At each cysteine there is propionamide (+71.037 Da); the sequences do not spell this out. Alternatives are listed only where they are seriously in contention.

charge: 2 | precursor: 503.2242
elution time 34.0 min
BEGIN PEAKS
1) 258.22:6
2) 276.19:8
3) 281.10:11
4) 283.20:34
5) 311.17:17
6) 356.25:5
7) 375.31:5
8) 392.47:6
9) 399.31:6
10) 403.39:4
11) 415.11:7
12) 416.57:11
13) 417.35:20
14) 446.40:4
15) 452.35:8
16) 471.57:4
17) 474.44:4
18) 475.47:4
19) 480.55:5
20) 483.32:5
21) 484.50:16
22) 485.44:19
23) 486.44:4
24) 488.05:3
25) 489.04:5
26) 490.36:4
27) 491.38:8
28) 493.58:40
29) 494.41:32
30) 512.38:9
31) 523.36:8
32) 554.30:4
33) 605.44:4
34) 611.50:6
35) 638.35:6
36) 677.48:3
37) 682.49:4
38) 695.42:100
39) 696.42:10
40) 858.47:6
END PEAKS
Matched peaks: 452.35 -> y3 +YNR; 523.36 -> y4 +A; 638.35 -> y5 +D; 695.42 -> y6 +G; 858.47 -> y7 +Y; 311.17 -> b2 +FY; 483.32 -> b4 +GD; 554.30 -> b5 +A; 677.48 -> y6-H2O; 283.20 -> a2; 696.42 -> y6 isotope
Best candidate: FYGDAYNR - 0.99
Formula: C46H60N12O14
Precursor error: -1.3 ppm
Matched intensity: 43%
Bond coverage: 5 of 7
Source protein: Guanine deaminase (Guanase) (Guanine aminase) (Guanine aminohydrolase) (GAH) (guaD, Q186L8)
Position in protein: 241-248
Taxon: Clostridioides difficile
Order taken from the database: Y6-R8

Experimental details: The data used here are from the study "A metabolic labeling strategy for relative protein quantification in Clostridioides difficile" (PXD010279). The material is from Clostridioides difficile 630. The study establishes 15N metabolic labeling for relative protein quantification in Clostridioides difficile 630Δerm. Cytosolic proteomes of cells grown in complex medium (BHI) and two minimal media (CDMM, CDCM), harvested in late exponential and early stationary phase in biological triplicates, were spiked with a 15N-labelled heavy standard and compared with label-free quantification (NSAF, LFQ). Proteolysis: trypsin. Spectra were recorded on LTQ Orbitrap Velos using CID fragmentation. Fragment masses are of low resolution, good to about 0.5 m/z.